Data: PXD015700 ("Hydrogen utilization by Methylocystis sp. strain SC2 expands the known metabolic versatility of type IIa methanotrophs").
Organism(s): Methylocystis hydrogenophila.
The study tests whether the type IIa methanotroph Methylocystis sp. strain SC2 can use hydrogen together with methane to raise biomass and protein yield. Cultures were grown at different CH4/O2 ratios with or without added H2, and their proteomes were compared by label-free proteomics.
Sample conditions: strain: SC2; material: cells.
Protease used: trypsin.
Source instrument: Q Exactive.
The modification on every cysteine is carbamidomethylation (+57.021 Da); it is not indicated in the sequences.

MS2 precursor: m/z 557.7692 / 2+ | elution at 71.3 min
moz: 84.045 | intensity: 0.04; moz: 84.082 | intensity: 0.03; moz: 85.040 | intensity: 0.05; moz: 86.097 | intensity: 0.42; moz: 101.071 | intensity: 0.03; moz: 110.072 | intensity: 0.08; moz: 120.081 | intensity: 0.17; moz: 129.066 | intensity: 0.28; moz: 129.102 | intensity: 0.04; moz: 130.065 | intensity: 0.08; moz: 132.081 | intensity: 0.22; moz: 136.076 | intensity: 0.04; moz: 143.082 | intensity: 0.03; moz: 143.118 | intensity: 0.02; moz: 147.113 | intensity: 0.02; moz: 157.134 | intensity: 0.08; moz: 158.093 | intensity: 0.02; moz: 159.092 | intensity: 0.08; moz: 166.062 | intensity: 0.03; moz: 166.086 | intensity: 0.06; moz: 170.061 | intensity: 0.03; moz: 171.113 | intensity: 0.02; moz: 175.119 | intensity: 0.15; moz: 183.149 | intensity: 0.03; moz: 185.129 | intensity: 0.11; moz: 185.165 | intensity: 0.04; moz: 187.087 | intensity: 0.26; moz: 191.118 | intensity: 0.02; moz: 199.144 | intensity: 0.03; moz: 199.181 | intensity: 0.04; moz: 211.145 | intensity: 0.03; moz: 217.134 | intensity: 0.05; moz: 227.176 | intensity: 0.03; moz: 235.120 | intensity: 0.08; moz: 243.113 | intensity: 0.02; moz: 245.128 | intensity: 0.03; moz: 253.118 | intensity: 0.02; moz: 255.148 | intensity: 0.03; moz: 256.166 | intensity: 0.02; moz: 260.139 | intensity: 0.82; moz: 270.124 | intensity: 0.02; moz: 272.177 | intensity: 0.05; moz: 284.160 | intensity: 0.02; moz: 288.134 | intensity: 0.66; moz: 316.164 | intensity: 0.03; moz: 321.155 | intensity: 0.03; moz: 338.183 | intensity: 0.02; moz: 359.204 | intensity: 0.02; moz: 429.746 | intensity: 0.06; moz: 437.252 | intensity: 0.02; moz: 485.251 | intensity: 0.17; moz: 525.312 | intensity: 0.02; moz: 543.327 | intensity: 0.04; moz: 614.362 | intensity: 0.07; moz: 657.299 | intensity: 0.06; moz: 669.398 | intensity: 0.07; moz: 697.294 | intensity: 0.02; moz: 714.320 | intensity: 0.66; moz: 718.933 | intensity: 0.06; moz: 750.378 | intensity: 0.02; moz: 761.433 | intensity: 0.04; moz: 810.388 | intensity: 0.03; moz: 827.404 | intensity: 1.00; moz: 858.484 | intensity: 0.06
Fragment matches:
175.119	y1
338.183	y2
485.251	y3
657.299	y5
714.320	y6
827.404	y7
288.134	b2
158.093	y1-NH3
321.155	y2-NH3
697.294	y6-NH3
270.124	b2-H2O
260.139	a2
143.118	int(LG-CO)
171.113	int(LG)
86.097	imm. L/I
120.081	imm. F
136.076	imm. Y
159.092	imm. W
Candidate sequences:
- TWLGGDFYR	very high, 99%
Modifications: none; Mass error: -0.4 ppm; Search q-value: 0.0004; Precursor neutral mass: 1113.524 Da; Order not shown by the fragments: T1-W2, G5-D6